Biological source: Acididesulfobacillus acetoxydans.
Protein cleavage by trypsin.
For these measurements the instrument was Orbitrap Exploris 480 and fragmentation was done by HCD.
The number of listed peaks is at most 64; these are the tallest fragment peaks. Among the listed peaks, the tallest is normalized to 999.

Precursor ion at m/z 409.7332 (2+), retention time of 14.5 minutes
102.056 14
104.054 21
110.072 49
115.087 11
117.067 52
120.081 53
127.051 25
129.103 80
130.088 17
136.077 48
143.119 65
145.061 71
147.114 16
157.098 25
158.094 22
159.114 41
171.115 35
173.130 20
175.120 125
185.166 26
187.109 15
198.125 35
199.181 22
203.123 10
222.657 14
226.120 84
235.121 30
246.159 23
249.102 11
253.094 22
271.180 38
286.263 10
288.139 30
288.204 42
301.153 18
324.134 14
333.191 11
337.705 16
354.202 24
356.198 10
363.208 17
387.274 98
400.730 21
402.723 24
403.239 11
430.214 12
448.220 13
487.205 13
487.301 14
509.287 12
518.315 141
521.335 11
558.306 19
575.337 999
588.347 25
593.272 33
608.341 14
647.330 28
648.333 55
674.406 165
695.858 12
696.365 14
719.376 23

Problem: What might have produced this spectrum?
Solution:
  GSVGMVIR (high)

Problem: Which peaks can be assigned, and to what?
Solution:
y1+ +R 175.120
y2+ +I 288.204
y3+ +V 387.274
y4+ +M 518.315
y5+ +G 575.337
y6+ +V 674.406
y6++ 337.705
b2+ +GS 145.061
b4+ +VG 301.153
y1-NH3+ 158.094
y2-NH3+ 271.180
y5-NH3+ 558.306
b2-H2O+ 127.051
b3-H2O+ 226.120
a2+ 117.067
precursor-H2O++ 400.730
int. VG-CO 129.103
int. VG 157.098
int. SV-CO 159.114
int. SV 187.109
int. VGM 288.139
M immonium 104.054

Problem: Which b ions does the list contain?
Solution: b2 and b4.

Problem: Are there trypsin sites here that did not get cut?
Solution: Missed cleavages: none.